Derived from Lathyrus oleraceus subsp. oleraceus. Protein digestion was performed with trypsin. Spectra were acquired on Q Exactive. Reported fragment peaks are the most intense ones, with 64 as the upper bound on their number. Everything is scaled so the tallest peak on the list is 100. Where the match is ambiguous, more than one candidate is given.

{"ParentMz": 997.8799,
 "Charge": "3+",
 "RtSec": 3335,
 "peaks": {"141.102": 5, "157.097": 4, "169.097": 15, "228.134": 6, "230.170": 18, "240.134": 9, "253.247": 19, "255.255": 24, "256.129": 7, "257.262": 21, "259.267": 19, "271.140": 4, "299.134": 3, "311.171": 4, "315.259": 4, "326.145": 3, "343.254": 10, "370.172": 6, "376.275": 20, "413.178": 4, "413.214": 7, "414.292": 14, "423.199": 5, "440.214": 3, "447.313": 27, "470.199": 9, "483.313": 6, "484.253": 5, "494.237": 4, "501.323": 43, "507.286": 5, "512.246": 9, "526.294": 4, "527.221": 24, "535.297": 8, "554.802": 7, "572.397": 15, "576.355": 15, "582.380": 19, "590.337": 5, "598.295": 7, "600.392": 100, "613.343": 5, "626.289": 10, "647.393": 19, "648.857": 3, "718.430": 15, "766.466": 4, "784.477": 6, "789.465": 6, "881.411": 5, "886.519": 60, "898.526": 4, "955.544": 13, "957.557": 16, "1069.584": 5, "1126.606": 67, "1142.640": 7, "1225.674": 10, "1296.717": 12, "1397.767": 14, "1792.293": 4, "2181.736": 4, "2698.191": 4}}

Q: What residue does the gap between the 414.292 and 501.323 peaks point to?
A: The spacing of 87.031 matches serine (S), whose residue mass is 87.032.

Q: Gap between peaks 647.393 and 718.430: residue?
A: Measured gap 71.037 versus residue mass 71.037: a match to alanine (A).

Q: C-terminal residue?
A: The residue is lysine (K).

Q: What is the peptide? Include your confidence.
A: (+229.16)-LASVPSGGGGGGVAVGAAPASGGAAPAAAEAK(+229.16)
Probability correct: 99%

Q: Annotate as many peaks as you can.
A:
- 376.275: y1
- 447.313: y2
- 576.355: y3
- 647.393: y4
- 718.430: y5
- 789.465: y6
- 886.519: y7
- 957.557: y8
- 1142.640: y11
- 1397.767: y14
- 343.254: b1
- 414.292: b2
- 501.323: b3
- 600.392: b4
- 784.477: b6
- 898.526: b8
- 955.544: b9
- 1069.584: b11
- 1126.606: b12
- 1225.674: b13
- 1296.717: b14
- 483.313: b3-H2O
- 582.380: b4-H2O
- 766.466: b6-H2O
- 315.259: a1
- 572.397: a4
- 141.102: int. AP-CO
- 157.097: int. GV
- 169.097: int. AP
- 228.134: int. GVA
- 240.134: int. AAP
- 256.129: int. PAS
- 271.140: int. GGGV
- 299.134: int. PSGG
- 311.171: int. AAPA
- 370.172: int. PASGG
- 413.178: int. PSGGGG
- 440.214: int. PAAAE
- 230.170: cleaved tag

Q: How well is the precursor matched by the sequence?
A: The theoretical value, m/z 997.8803, yields a relative error of -0.4 ppm.

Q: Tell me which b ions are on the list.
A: b1, b2, b3, b4, b6, b8, b9, b11, b12, b13 and b14.